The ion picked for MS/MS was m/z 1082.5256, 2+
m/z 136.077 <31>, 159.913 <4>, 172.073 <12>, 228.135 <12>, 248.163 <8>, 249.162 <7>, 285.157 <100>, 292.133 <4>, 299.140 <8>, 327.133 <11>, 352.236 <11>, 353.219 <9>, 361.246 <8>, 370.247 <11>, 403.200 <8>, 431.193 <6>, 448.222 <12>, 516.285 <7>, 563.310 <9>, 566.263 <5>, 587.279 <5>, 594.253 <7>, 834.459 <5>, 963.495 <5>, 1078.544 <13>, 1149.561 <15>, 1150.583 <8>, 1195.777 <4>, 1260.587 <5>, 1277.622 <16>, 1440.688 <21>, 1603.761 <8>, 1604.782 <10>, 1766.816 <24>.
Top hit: INGIYYYQADESALSDITK
Posterior probability: 99%
Close rivals: none found
Elemental formula: C97H146N22O34 | Monoisotopic mass: 2163.0372 Da | Precursor error: -0.2 ppm | Share of listed intensity explained: 76% | Bonds covered: 13 of 18 | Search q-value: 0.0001 | Neutral mass: 2163.037 Da | Residues the ladder does not order: I1-N2, S12-L14, S15-D16, T18-K19
Marked peaks:
136.077 imm(Y)
172.073 int(NG)
228.135 b2
248.163 y2
285.157 b3
292.133 int(YQ)
299.140 int(YY-CO)
327.133 int(YY)
361.246 y3
448.222 int(NGIY)
563.310 y5
834.459 y8
963.495 y9
1078.544 y10
1149.561 y11
1260.587 y12-NH3
1277.622 y12
1440.688 y13
1603.761 y14
1766.816 y15

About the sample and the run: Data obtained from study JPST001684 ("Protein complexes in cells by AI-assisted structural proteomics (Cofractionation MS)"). Sample from Bacillus subtilis subsp. subtilis str. 168. The protein sample was treated with trypsin for digestion. Mass spectrometer used: Q Exactive.